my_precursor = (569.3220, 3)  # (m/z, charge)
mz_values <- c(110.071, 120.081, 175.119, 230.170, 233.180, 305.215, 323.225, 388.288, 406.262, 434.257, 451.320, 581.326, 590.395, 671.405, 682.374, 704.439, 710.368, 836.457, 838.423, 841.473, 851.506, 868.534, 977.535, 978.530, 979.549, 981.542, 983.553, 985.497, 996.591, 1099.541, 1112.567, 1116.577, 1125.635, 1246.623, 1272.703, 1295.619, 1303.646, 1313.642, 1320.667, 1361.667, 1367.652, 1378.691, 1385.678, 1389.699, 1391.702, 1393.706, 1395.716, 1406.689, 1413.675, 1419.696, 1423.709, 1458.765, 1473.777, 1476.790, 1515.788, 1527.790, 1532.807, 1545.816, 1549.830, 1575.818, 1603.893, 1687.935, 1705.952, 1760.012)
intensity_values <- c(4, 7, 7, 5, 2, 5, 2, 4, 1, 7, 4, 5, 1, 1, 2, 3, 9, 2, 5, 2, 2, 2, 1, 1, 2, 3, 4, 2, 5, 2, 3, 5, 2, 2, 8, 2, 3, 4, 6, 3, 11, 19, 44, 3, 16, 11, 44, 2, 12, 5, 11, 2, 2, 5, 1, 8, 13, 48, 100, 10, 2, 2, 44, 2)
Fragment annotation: y1 at 175.12, y4 at 868.53, y5 at 996.59, y6 at 1125.64, y7 at 1272.70, b1 at 434.26, b2 at 581.33, b3 at 710.37, b4 at 838.42, b5 at 985.50, b6 at 1099.54, y2-NH3 at 590.40, y3-NH3 at 704.44, y4-NH3 at 851.51, a1 at 406.26, a3 at 682.37, prec at 1705.95, imm F at 120.08, cleaved tag at 305.22
Top hit: [TMTpro]-EFEQFNK[TMTpro]R (confidence 0.90)
PTMs: a TMTpro tag on the N-terminus and a TMTpro tag on K7
Formula: C65[13C]14H122N16[15N]4O21
Error: -0.2 ppm
Share of listed intensity explained: 21%
Cleavages seen: 7 of 7
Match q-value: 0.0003
Neutral mass: 1704.944 Da

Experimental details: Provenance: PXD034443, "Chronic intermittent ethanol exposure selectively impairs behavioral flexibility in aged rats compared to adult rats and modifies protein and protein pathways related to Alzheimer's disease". Source organism: Rattus norvegicus. Recorded for this sample: material: hippocampus; time: young adult (8 weeks old at start); tmt mix: ethanol gavage and water gavage rats; fraction: 4. Protein cleavage by trypsin. Tandem mass spectra were obtained on Q Exactive HF.